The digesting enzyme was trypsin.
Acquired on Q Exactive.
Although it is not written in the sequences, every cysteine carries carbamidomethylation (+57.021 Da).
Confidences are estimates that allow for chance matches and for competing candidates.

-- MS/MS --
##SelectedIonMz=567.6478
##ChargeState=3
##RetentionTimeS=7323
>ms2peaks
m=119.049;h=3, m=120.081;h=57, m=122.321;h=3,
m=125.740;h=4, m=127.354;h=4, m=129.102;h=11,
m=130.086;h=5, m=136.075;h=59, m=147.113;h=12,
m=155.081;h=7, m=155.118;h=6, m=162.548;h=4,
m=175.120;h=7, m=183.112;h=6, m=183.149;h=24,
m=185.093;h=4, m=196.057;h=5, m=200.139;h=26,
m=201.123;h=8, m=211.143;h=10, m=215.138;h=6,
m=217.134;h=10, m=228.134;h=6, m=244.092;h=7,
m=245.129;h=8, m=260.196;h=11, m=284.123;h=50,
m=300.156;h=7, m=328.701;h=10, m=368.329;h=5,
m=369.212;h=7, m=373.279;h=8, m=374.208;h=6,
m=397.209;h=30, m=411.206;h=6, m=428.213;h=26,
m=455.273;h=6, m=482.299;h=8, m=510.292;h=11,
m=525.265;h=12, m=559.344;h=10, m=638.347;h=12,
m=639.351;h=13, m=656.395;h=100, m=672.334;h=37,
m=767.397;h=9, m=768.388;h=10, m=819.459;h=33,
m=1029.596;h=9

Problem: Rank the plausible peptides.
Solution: {"LAQDPFPLYPGEILK": "99%"}

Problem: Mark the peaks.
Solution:
* 120.08 = imm. F
* 129.10 = y_1-H2O
* 130.09 = y_1-NH3
* 136.08 = imm. Y
* 147.11 = y_1
* 155.08 = PG internal
* 183.15 = PL-CO internal
* 211.14 = PL internal
* 217.13 = PF-CO internal
* 244.09 = QD internal
* 245.13 = PF internal
* 260.20 = y_2
* 284.12 = PGE internal
* 300.16 = GEI internal
* 328.70 = y_6(2+)
* 373.28 = y_3
* 374.21 = PLY internal
* 397.21 = PGEI internal
* 428.21 = b_4
* 510.29 = PGEIL internal
* 525.27 = b_5
* 559.34 = y_5
* 656.40 = y_6
* 672.33 = b_6
* 819.46 = y_7
* 1029.60 = y_9

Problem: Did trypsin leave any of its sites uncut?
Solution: Count: 0.

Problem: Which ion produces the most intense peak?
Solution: The annotation at m/z 656.395 is y_6, which stands for the last 6 residues (PGEILK), charge 1+.

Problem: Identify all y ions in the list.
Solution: y1, y2, y3, y5, y6, y7 and y9.